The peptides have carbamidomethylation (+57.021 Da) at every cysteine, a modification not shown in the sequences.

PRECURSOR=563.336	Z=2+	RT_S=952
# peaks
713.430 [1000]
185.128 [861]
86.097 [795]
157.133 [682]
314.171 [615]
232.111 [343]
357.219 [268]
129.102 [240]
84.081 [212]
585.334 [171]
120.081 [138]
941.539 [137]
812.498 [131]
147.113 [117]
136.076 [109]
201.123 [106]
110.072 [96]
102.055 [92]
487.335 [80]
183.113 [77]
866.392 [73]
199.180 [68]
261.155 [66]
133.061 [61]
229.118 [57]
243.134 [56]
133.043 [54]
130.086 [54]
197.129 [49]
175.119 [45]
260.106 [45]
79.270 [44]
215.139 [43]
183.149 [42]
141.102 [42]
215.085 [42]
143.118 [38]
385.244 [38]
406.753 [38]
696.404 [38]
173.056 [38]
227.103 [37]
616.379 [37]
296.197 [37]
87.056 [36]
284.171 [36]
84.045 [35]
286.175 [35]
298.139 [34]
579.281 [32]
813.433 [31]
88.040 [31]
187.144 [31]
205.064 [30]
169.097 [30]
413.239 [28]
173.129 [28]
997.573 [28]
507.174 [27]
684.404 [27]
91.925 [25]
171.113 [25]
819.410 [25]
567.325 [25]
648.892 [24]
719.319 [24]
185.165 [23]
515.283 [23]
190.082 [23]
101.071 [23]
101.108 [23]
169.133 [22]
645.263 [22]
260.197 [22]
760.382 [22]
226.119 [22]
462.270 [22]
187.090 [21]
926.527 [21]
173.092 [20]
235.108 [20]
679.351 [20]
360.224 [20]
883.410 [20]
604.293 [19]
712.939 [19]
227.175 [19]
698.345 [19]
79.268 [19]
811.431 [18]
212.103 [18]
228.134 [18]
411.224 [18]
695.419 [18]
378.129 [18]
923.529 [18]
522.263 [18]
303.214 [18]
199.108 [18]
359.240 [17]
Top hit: ALEVPEAIRK (0.99)
PTMs: none
Theoretical neutral mass: 1124.6554 Da
Share of listed intensity explained: 70%
Bond coverage: 7 of 9
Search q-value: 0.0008
Protein: Small ribosomal subunit protein uS5 (rpsE, A0A1H2VL32)
Measured neutral mass: 1124.657 Da
Assigned peaks: 147.113 = y1 +K; 303.214 = y2 +R; 487.335 = y4 +AI; 616.379 = y5 +E; 713.430 = y6 +P; 357.219 = y6(2+); 812.498 = y7 +V; 406.753 = y7(2+); 941.539 = y8 +E; 185.128 = b2 +AL; 314.171 = b3 +E; 413.239 = b4 +V; 129.102 = y1-18; 130.086 = y1-17; 695.419 = y6-18; 696.404 = y6-17; 923.529 = y8-18; 462.270 = y8-18(2+); 157.133 = a2; 286.175 = a3; 385.244 = a4; 169.133 = int(VP-28); 197.129 = int(VP); 199.108 = int(PE-28); 201.123 = int(EV-28); 215.139 = int(LE-28); 227.103 = int(PE); 229.118 = int(EV); 243.134 = int(LE); 298.139 = int(PEA); 411.224 = int(PEAI); 567.325 = int(PEAIR); 84.045 = immonium E-18; 84.081 = immonium K-17; 86.097 = immonium L/I; 101.108 = immonium K; 102.055 = immonium E

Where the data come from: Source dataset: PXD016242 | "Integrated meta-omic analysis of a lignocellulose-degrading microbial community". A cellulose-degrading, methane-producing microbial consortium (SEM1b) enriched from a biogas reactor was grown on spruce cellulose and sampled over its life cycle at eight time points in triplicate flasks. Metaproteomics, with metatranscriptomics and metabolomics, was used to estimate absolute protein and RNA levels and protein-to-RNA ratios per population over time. The sample: organism: SEM1b microbial consortium (Ruminiclostridium thermocellum, Coprothermobacter proteolyticus, Methanothermobacter thermautotrophicus and others); material: cells from culture; medium: spruce cellulose medium; time: 13 h. The digest was prepared with trypsin. Instrument: Q Exactive, HCD.